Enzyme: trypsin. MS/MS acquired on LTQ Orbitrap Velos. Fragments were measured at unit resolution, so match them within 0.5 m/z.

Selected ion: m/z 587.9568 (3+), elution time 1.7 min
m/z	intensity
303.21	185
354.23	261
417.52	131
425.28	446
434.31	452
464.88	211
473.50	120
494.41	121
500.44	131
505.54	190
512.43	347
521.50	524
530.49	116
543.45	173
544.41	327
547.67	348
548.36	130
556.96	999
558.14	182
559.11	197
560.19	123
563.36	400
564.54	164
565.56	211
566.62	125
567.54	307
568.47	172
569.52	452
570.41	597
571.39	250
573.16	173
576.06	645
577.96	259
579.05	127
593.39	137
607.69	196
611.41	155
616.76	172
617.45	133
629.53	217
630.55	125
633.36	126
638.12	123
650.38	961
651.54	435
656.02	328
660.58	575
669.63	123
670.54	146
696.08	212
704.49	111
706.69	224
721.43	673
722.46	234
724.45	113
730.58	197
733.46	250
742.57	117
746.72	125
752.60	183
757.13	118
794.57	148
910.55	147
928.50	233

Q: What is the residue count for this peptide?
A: Number of residues: 16.

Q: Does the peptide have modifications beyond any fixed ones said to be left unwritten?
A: No modifications to list.

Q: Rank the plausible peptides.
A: EELASVIDALASEMQR - 99%

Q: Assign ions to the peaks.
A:
303.21 → y2
354.23 → b3-H2O
425.28 → b4-H2O
434.31 → y3
464.88 → b9++
521.50 → b10++
556.96 → b11++
563.36 → y4
564.54 → y4 M+1
567.54 → y10++
611.41 → b6-H2O
633.36 → y5-NH3
650.38 → y5
651.54 → y5 M+1
656.02 → b13-H2O++
660.58 → y12++
696.08 → y13++
721.43 → y6
722.46 → y6 M+1
724.45 → b7-H2O
730.58 → b14++
742.57 → b7
752.60 → y14++
794.57 → b15++
910.55 → b9-H2O
928.50 → b9

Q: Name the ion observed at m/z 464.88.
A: At m/z 464.88: b9++, corresponding to the first 9 residues (EELASVIDA), charge 2+.

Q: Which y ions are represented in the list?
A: y2, y3, y4, y5, y6, y10, y12, y13 and y14.

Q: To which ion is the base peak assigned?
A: The identity of the m/z 556.96 peak is b11++: the first 11 residues (EELASVIDALA), charge 2+.

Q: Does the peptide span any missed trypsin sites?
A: There are none.